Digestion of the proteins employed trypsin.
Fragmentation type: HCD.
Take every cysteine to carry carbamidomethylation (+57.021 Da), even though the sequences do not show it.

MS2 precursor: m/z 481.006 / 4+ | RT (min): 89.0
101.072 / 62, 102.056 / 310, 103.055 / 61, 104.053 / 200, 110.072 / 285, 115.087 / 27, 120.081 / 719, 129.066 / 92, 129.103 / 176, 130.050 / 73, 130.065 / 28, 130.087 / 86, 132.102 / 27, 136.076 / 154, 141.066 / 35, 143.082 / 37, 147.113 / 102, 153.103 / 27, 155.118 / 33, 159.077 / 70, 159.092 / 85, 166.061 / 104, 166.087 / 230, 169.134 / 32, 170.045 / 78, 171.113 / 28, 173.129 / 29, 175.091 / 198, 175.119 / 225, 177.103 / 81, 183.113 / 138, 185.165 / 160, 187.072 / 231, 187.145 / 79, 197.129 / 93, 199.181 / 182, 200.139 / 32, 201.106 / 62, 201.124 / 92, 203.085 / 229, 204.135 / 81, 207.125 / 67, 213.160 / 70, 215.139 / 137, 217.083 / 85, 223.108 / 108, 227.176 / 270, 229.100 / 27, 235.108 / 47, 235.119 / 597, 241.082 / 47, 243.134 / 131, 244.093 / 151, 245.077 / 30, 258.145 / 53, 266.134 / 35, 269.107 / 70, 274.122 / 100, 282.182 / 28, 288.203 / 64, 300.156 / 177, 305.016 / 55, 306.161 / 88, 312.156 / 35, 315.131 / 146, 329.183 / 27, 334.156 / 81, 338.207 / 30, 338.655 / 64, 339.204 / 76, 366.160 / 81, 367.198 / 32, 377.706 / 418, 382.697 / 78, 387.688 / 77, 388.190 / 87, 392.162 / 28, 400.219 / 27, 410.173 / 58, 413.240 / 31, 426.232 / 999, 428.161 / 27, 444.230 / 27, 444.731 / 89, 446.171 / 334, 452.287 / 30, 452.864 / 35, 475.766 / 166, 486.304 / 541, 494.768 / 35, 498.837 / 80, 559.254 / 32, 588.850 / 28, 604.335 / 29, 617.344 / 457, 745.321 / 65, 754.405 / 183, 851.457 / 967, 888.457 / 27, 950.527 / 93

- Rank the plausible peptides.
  {"MAAGDIGELLVPHMPTIR": "99%"}

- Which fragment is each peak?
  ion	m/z
y1	175.12
y2	288.20
y4	486.30
y5	617.34
y6	754.41
y6(2+)	377.71
y7	851.46
y7(2+)	426.23
y8	950.53
y8(2+)	475.77
y10(2+)	588.85
b2	203.09
b3	274.12
b5	446.17
b6	559.25
b8	745.32
b5-H2O	428.16
a2	175.09
int(AG-CO)	101.07
int(AA-CO)	115.09
int(AG)	129.07
int(AA)	143.08
int(GE-CO)	159.08
int(VP-CO)	169.13
int(IG)	171.11
int(LV-CO)	185.17
int(GE)	187.07
int(TI-CO)	187.15
int(VP)	197.13
int(LL-CO)	199.18
int(MP-CO)	201.11
int(PH-CO)	207.13
int(LV)	213.16
int(TI)	215.14
int(LL)	227.18
int(MP)	229.10
int(PH)	235.12
int(EL)	243.13
int(AGD)	244.09
int(HM)	269.11
int(IGE)	300.16
int(AAGD)	315.13
int(PHM)	366.16
int(IGEL)	413.24
immonium E	102.06
immonium M	104.05
immonium H	110.07

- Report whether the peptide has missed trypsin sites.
  None.

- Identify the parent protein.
  Ubiquitin carboxyl-terminal hydrolase 13 (USP13, Q92995), residues 19 to 36.

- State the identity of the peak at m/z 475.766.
  m/z: 475.766 | Ion: y8(2+) | Description: the last 8 residues (VPHMPTIR), charge 2+